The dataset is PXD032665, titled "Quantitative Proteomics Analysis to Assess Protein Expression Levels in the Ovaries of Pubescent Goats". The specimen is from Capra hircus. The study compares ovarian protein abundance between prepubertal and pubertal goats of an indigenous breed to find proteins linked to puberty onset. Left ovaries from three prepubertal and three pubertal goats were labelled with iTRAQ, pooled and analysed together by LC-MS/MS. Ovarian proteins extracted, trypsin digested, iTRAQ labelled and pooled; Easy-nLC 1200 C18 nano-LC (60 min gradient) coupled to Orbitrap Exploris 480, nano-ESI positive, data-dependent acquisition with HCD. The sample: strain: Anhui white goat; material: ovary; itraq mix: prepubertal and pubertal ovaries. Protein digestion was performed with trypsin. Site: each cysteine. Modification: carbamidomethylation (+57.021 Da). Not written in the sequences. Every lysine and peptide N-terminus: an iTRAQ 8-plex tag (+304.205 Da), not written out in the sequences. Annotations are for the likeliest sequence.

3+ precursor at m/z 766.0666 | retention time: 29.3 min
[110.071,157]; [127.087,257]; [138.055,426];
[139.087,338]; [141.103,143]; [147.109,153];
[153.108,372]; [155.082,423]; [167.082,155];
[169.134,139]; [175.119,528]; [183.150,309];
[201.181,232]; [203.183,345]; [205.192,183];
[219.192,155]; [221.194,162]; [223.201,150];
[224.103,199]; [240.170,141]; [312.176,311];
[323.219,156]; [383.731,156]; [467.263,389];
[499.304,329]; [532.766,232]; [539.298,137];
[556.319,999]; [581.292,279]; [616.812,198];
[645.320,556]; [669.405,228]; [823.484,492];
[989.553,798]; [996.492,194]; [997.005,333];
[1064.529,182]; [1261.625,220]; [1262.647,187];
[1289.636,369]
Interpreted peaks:
175.119 y1 +R
499.304 y5
556.319 y6 +G
669.405 y7 +I
383.731 y8^2+ +P
823.484 y9 +G
1064.529 b8
532.766 b8^2+
581.292 b9^2+ +P
616.812 b10^2+ +A
1289.636 b11 +G
645.320 b11^2+
539.298 y6-NH3
Assignment: SGDRGETGPAGP(ox)AGPIGPVGAR [weak, 40%]